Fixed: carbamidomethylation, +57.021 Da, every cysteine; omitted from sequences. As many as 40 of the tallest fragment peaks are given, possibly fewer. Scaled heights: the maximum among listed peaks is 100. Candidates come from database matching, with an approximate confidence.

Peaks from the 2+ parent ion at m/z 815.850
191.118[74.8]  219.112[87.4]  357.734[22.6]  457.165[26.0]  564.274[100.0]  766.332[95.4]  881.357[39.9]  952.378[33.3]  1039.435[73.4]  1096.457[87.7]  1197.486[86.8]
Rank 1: AFAGSTGSADSDGGTSSR (highly likely)
Mods: none
Calculated mass: 1629.6867 Da
Cleavages seen: 8 of 17
Neutral mass: 1629.685 Da
Residues whose order the peaks leave open: A1-F2, A3-S5, S11-D12, G13-R18
Explained peaks:
y6	564.274
y8	766.332
y9	881.357
y10	952.378
y11	1039.435
y12	1096.457
y13	1197.486
b2	219.112
a2	191.118

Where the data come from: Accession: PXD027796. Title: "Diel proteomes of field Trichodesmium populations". Conditions of this sample: organism: Trichodesmium; material: colonies of mixed morphology; setting: open ocean surface, subtropical Atlantic; extract: SDS protein extract, tryptic digest. Proteins were digested with trypsin. Instrument = Q Exactive HF.